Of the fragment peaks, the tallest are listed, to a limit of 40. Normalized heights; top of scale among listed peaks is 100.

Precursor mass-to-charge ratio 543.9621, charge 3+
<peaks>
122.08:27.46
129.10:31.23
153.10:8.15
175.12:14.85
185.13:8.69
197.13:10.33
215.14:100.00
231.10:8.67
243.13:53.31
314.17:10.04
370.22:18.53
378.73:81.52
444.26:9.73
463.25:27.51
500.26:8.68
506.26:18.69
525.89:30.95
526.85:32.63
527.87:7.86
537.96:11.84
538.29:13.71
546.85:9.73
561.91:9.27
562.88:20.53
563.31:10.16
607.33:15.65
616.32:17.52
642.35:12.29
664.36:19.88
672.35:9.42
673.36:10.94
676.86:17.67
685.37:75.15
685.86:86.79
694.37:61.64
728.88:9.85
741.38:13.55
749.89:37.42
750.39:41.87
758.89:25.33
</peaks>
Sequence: LESSASALDRRAPTR
Reliability: 90%
Modified residues: none; Calculated monoisotopic mass: 1628.8594 Da; Bond coverage: 5 of 14; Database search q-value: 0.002; Taxon: Homo sapiens
Fragment matches: {"a2": 215.14, "y13-NH3 2+": 685.86, "y6 2+": 378.73, "y13-H2O 2+": 685.37, "y13 2+": 694.37, "b2": 243.13, "y14-NH3 2+": 750.39, "y14-H2O 2+": 749.89, "y13 3+": 463.25, "y14 2+": 758.89, "y14 3+": 506.26, "y6-NH3 2+": 370.22, "y1": 175.12, "p-NH3 3+": 538.29, "b8-H2O": 741.38, "y12-NH3 2+": 642.35, "p-H2O 3+": 537.96, "y10-NH3 2+": 563.31, "y4": 444.26, "internal-AL": 185.13}

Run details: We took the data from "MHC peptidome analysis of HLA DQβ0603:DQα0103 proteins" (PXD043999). Organism(s): Homo sapiens. Protease digestion: not performed. Recorded with HCD fragmentation (instrument: Q Exactive).